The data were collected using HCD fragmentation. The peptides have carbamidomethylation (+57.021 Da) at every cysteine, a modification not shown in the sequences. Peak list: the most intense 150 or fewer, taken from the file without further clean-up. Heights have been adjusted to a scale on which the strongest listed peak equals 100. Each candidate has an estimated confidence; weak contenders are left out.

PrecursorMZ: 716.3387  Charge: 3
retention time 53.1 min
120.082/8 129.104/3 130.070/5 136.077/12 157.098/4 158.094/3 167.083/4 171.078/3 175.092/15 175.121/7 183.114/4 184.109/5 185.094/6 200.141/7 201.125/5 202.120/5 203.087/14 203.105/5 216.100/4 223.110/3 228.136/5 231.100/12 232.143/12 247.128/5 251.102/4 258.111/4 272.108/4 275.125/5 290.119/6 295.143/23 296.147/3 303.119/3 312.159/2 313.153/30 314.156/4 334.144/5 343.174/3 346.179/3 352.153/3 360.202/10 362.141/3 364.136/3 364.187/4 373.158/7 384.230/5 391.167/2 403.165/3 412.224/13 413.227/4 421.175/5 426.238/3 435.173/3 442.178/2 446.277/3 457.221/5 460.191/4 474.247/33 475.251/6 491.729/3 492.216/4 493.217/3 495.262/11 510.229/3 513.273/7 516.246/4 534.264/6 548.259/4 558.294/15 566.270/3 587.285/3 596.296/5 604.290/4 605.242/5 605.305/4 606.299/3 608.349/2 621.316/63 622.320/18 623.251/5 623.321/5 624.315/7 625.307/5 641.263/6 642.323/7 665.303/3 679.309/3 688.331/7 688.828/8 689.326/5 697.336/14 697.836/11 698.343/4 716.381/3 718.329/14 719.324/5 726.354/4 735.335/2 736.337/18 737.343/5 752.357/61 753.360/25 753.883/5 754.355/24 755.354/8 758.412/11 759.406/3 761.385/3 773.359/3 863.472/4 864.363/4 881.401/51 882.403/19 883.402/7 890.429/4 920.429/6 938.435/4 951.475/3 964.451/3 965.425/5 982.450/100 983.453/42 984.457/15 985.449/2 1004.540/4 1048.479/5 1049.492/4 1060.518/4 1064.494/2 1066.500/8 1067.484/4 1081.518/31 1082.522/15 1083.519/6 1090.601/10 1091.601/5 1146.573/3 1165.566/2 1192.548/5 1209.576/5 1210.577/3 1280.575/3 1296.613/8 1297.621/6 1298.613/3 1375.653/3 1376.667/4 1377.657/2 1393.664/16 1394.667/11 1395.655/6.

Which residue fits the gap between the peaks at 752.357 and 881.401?
It works out to 129.044, which fits glutamate (E) (residue mass 129.043).

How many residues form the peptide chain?
Number of residues: 19.

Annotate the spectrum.
ion	m/z
y1	175.121
y2	232.143
y3	360.202
y4	474.247
y5	621.316
y6	752.357
y7	881.401
y8	982.450
y8++	491.729
y9	1081.518
y10	1209.576
y11	1296.613
y12	1393.664
y12++	697.336
y13++	753.883
b2	203.087
b3	290.119
b4	391.167
b6	641.263
b9	938.435
b10	1066.500
b11	1165.566
y1-NH3	158.094
y3-NH3	343.174
y4-NH3	457.221
y5-NH3	604.290
y6-NH3	735.335
y8-NH3	965.425
y9-NH3	1064.494
y10-NH3	1192.548
y12-H2O	1375.653
y12-H2O++	688.331
y12-NH3++	688.828
y17-NH3++	964.451
b3-H2O	272.108
b4-H2O	373.158
b5-H2O	460.191
b6-H2O	623.251
b7-H2O	736.337
b9-H2O	920.429
b10-H2O	1048.479
a2	175.092
internal-PS-CO	157.098
internal-PS-H2O	167.083
internal-VT-H2O	183.114
internal-PS	185.094
internal-QV-CO	200.141
internal-VT	201.125
internal-TE-CO	203.105
internal-SQ	216.100
internal-QV	228.136
internal-TE	231.100
internal-PSQ-H2O	295.143
internal-PSQ	313.153
internal-TSY-H2O	334.144
internal-SYL-H2O	346.179
internal-TSY	352.153
internal-TEM	362.141
internal-SYL	364.187
internal-PSQV	412.224
internal-LPSQ	426.238
internal-PSQVT	513.273
F immonium	120.082
Y immonium	136.077
internal-PSQ-H2O 13C	296.147
internal-PSQ 13C	314.156
internal-PSQV 13C	413.227
y4 13C	475.251
y5 13C	622.320
y5 13C2	623.321
y12-NH3++ 13C	689.326
y12++ 13C	697.836
y12++ 13C2	698.343
b7-H2O 13C	737.343
y6 13C	753.360
y7 13C	882.403
y7 13C2	883.402
y8 13C	983.453
y8 13C2	984.457
b10-H2O 13C	1049.492
y9 13C	1082.522
y9 13C2	1083.519
y10 13C	1210.577
y11 13C	1297.621
y11 13C2	1298.613
y12-H2O 13C	1376.667
y12 13C	1394.667

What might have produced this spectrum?
* MASTSYLPSQVTEMFNQGR: 99%

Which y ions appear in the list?
y1, y2, y3, y4, y5, y6, y7, y8, y9, y10, y11, y12 and y13.

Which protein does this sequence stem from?
WD repeat domain phosphoinositide-interacting protein 2 (WIPI2, Q9Y4P8), residues 300 to 318.

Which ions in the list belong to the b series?
b2, b3, b4, b6, b9, b10 and b11.